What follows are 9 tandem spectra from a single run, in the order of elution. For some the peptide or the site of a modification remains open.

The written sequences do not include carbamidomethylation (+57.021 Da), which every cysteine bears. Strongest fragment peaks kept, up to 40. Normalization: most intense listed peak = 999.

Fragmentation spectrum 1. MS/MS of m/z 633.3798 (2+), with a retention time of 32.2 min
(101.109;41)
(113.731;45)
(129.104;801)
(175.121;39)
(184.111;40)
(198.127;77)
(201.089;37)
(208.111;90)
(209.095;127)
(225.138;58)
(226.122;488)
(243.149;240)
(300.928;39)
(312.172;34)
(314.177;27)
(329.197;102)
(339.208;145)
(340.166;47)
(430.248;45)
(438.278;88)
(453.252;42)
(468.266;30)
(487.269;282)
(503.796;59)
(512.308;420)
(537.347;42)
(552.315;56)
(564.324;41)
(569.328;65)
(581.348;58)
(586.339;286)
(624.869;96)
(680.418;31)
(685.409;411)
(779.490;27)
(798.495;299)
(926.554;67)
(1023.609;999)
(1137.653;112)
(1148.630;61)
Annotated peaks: y1 at 175.121 | y3 at 329.197 | y4 at 430.248 | y5 at 487.269 | y6 at 586.339 | y7 at 685.409 | y8 at 798.495 | y9 at 926.554 | y10 at 1023.609 | y10 2+ at 512.308 | y11 at 1137.653 | y11 2+ at 569.328 | b2 at 243.149 | b4 at 468.266 | b5 at 581.348 | b6 at 680.418 | b7 at 779.490 | y3-NH3 at 312.172 | y10-NH3 2+ at 503.796 | b2-H2O at 225.138 | b2-NH3 at 226.122 | b5-NH3 at 564.324 | a1 at 101.109 | prec-NH3 2+ at 624.869 | int PQI at 339.208 | int NPQ at 340.166 | int PQIV at 438.278 | int NPQI at 453.252 | int PQIVV at 537.347
Interpretation: KNPQIVVGTPGR (confidence 99%)
PTMs: none
Backbone bonds with an ion: 10 of 11

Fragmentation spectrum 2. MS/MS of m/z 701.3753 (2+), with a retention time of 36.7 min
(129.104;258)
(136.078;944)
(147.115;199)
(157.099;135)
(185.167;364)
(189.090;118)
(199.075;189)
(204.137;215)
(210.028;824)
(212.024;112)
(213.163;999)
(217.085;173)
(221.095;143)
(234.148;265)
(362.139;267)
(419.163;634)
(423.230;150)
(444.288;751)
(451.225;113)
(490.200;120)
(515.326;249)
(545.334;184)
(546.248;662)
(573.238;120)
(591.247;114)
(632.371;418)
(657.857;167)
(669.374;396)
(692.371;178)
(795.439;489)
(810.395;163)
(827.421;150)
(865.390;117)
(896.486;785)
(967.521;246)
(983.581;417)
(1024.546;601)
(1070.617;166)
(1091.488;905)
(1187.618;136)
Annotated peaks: y1 at 147.115 | y2 at 204.137 | y5 at 515.326 | y9 at 983.581 | y10 at 1070.617 | y12 2+ at 657.857 | b4 at 419.163 | y1-H2O at 129.104 | a2 at 157.099 | prec-CH4SO 2+ at 669.374 | prec-H2O 2+ at 692.371
Interpretation: SPM[+15.9949]SPWGKPTLGK (confidence 99%)
PTMs: oxidation on M3
Backbone bonds with an ion: 6 of 12
Probably mixed in: ESYGATYSTPISK, charge 2, m/z 702.35; its peaks: b2 at 217.085 | y2 at 234.148 | y4 at 444.288 | y5 at 545.334 | y6 at 632.371 | y7 at 795.439 | y8 at 896.486 | y9 at 967.521 | y10 at 1024.546 | y11 at 1187.618

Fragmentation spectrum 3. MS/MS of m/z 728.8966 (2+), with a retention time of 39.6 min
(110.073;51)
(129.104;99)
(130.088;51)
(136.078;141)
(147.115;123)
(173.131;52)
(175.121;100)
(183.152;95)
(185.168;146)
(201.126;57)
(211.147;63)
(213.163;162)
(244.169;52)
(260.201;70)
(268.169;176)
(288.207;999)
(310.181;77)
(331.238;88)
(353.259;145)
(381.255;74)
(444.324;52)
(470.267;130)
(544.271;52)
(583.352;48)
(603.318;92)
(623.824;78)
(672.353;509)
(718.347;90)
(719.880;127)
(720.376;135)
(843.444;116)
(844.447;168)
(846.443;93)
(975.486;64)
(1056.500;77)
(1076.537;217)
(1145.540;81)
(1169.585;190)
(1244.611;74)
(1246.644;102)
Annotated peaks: y1 at 175.121 | y2 at 288.207 | y5 at 603.318 | y6 at 718.347 | y7 at 846.443 | y8 at 975.486 | y9 at 1076.537 | y11 at 1246.644 | y11 2+ at 623.824 | y12 2+ at 672.353 | b2 at 211.147 | b3 at 268.169 | b4 at 381.255 | b11 at 1169.585 | a2 at 183.152 | a4 at 353.259 | prec-NH3 2+ at 720.376
Interpretation: LPGITEKDAEDIR (confidence 99%)
PTMs: none
Backbone bonds with an ion: 10 of 12

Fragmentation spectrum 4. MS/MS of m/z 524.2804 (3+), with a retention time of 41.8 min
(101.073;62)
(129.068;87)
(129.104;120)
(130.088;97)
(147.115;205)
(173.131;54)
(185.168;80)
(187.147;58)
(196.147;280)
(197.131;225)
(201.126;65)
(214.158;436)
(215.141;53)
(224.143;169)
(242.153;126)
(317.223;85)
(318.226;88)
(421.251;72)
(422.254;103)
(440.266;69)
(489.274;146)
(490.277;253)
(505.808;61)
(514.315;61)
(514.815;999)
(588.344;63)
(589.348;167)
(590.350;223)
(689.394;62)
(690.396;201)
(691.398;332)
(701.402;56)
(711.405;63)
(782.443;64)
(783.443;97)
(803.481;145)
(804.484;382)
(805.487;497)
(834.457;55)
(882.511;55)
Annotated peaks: y6 at 701.402
Interpretation: IGQGYDVHQLVEGR (confidence 60%)

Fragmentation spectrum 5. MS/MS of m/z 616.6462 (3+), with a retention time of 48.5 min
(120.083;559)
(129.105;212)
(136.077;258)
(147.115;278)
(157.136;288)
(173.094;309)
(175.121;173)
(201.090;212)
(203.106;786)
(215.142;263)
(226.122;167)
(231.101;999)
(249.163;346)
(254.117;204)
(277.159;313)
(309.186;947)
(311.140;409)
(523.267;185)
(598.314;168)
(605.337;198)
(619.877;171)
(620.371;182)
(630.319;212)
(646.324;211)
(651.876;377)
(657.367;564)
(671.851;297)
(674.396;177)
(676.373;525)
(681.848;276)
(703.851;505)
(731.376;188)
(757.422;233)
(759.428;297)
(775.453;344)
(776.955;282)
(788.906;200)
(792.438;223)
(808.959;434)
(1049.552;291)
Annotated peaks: y1 at 175.121 | y5 2+ at 309.186 | y6 at 674.396 | y9 2+ at 523.267 | y11 2+ at 630.319 | y12 2+ at 703.851 | y14 2+ at 788.906 | b2 at 201.090 | y6-NH3 at 657.367 | y11-CH4SO 2+ at 598.314 | y12-CH4SO 2+ at 671.851 | b3-H2O at 254.117 | b4-H2O at 311.140 | a2 at 173.094 | imm. F at 120.083
Interpretation: EAAGLFDVSHM[+15.9949]GEITVR (confidence 90%)
PTMs: oxidation on M11
Backbone bonds with an ion: 8 of 16

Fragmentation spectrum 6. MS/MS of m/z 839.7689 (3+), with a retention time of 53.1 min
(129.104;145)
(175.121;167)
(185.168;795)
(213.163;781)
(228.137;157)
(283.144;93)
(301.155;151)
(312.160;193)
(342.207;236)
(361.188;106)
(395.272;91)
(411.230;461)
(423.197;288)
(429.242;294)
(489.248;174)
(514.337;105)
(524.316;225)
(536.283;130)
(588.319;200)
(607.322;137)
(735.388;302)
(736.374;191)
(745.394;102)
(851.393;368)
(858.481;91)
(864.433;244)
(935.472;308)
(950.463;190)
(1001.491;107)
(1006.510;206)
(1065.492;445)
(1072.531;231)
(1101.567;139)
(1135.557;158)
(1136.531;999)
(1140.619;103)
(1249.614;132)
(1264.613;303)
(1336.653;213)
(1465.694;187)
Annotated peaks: y1 at 175.121 | y3 at 361.188 | y4 at 489.248 | y5 at 588.319 | y6 at 735.388 | y7 at 864.433 | y8 at 935.472 | y9 at 1006.510 | y10 at 1135.557 | b10 at 1140.619 | y19-H2O 2+ at 1072.531 | int TQA-H2O at 283.144 | int TQA at 301.155
Interpretation: LKNENLTQAQIEEAAEFVQADR (confidence 90%)
PTMs: none
Backbone bonds with an ion: 10 of 21
Probably mixed in: LVESIADVDEAIM[+15.9949]EK, charge 2, m/z 839.42; its peaks: b2 at 213.163 | b3 at 342.207 | y3 at 423.197 | b4 at 429.242 | y4 at 536.283 | y5 at 607.322 | y7 at 851.393 | y8 at 950.463 | y9 at 1065.492 | y10 at 1136.531 | y11 at 1249.614 | y12 at 1336.653 | y13 at 1465.694

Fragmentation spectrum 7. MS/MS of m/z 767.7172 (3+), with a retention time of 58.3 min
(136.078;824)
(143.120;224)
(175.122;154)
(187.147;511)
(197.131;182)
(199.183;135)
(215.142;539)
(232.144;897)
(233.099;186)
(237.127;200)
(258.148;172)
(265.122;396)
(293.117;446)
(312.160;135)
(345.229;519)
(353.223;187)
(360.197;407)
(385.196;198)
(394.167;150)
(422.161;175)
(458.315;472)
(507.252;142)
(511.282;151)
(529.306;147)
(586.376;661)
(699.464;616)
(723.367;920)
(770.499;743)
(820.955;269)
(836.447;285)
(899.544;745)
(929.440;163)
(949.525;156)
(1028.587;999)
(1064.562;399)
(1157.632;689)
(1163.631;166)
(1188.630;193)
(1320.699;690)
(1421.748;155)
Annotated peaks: y1 at 175.122 | y3 at 360.197 | y11 at 1188.630 | y15 2+ at 820.955 | a2 at 233.099
Interpretation: EMGIDDPEILGAITFHTTGQR (confidence 60%)

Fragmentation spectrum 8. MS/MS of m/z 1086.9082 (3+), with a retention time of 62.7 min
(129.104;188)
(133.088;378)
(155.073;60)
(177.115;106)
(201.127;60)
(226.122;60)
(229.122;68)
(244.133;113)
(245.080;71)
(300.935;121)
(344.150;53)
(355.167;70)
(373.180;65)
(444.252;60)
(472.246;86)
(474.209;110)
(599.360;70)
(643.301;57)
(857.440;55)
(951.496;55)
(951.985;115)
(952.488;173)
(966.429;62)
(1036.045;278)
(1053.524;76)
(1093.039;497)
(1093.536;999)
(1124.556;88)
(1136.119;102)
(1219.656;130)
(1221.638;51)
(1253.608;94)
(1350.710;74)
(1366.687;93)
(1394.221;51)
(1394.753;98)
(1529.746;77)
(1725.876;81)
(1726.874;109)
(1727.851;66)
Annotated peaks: y16 2+ at 857.440 | y19 2+ at 1036.045 | y21 2+ at 1136.119 | y25 2+ at 1350.710 | y26 2+ at 1394.221 | b2 at 229.122 | b4 at 373.180 | b5 at 472.246 | b4-H2O at 355.167 | a2 at 201.127 | a5 at 444.252
Interpretation: DLSGVSSTQISLPFITAGSNGPM[+15.9949]HLEITLTR (confidence 60%)

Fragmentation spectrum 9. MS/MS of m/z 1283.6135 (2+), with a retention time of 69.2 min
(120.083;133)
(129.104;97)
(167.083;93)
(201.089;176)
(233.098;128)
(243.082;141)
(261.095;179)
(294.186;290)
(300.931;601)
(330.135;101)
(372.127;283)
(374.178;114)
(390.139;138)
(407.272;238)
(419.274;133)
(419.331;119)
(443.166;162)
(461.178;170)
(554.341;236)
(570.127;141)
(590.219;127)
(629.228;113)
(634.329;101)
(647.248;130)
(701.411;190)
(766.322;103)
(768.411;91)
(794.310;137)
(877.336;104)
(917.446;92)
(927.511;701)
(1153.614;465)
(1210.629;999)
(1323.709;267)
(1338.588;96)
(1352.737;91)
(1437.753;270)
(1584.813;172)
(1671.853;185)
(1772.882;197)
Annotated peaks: y2 at 294.186 | y3 at 407.272 | y4 at 554.341 | y5 at 701.411 | y7 at 927.511 | y9 at 1153.614 | y10 at 1210.629 | y11 at 1323.709 | y12 at 1437.753 | y13 at 1584.813 | y14 at 1671.853 | y15 at 1772.882 | b2 at 261.095 | b3 at 390.139 | b4 at 461.178 | b5 at 590.219 | b6 at 647.248 | b7 at 794.310 | y1-H2O at 129.104 | b2-H2O at 243.082 | b3-H2O at 372.127 | b4-H2O at 443.166 | b6-H2O at 629.228 | b8-H2O at 877.336 | b12-H2O at 1338.588 | a2 at 233.098 | a7 at 766.322 | int EA at 201.089 | int EAE at 330.135 | int PEF at 374.178 | int PEFFL at 634.329 | imm. F at 120.083
Interpretation: EMEAEGFTSFNLGPEPEFFLFK (confidence 99%)
PTMs: none
Backbone bonds with an ion: 17 of 21

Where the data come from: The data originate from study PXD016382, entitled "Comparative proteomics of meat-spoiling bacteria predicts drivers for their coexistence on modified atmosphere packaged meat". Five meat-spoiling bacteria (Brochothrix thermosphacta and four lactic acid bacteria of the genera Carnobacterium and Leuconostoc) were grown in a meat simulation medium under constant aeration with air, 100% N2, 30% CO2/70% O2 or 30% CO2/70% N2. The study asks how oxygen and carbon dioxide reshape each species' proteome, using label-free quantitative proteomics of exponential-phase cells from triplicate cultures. The protease here was trypsin. Which instrument and fragmentation? Q Exactive HF-X and HCD.